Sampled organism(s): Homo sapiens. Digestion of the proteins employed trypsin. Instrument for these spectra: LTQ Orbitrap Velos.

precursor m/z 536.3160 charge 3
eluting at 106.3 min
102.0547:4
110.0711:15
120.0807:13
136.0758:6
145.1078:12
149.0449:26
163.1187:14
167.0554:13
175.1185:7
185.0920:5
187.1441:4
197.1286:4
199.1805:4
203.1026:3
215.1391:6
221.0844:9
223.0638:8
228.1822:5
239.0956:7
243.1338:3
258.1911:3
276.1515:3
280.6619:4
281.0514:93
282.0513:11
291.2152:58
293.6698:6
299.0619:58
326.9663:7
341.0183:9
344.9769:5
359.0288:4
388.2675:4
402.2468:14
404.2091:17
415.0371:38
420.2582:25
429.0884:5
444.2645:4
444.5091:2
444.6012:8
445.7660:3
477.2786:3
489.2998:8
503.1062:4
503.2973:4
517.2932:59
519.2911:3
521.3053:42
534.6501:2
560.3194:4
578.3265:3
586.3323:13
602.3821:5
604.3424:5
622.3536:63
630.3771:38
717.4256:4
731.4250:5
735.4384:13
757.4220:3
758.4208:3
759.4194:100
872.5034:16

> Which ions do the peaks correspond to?
ion	m/z
y1	291.2152
y2	420.2582
y3	521.3053
y4	622.3536
y5	735.4384
y10^3	444.6012
b1	276.1515
b2	404.2091
b3	517.2932
b4	630.3771
b5	759.4194
b6	872.5034
y2-H2O	402.2468
y3-H2O	503.2973
y4-H2O	604.3424
y5-H2O	717.4256
a4	602.3821
a5	731.4250
int(TT-H2O)	185.0920
int(IT-CO)	187.1441
int(IT-H2O)	197.1286
int(TT)	203.1026
int(IT)	215.1391
int(LE)	243.1338
Imm-E	102.0547
cleaved tag	145.1078

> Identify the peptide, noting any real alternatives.
1. [+144.1021]-MQLLEIITTEK[+144.1021], 0.99